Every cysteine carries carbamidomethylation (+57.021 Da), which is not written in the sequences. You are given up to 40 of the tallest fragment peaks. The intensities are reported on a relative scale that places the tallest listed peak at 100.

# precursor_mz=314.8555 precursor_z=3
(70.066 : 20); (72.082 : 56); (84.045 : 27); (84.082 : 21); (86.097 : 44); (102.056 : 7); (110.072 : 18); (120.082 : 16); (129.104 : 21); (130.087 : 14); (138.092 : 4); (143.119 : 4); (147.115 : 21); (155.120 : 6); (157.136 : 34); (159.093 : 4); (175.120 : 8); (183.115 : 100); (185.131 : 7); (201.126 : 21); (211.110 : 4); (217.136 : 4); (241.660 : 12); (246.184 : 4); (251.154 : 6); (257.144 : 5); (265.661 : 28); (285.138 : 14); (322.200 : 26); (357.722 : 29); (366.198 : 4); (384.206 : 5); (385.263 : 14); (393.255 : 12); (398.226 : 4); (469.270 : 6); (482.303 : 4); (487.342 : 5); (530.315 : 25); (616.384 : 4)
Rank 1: EVALHFVK
Confidence: 0.99
PTMs: none
Molecular formula: C45H71N11O11
Mass error: +11.9 ppm
Explained intensity: 70%
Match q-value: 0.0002
Taxon: Homo sapiens
Assignments: y1 = 147.12, y2 = 246.18, y3 = 393.26, y4 = 530.32, y4 2+ = 265.66, y5 2+ = 322.20, y6 2+ = 357.72, y1-H2O = 129.10, y1-NH3 = 130.09, b2-H2O = 211.11, a1 = 102.06, a2 = 201.13, internal-AL-CO = 157.14, internal-AL = 185.13, internal-LH = 251.15, internal-HF-CO = 257.14, internal-HF = 285.14, internal-HFV = 384.21, internal-LHF = 398.23, immonium V = 72.08, immonium E-H2O = 84.05, immonium K-NH3 = 84.08, immonium L/I = 86.10, immonium H = 110.07, immonium F = 120.08

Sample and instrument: Sample source (organism): Homo sapiens. Sample conditions: strain: HK-2; material: cells. The enzyme used for digestion was trypsin. The spectra come from Q Exactive, and fragmentation was by HCD.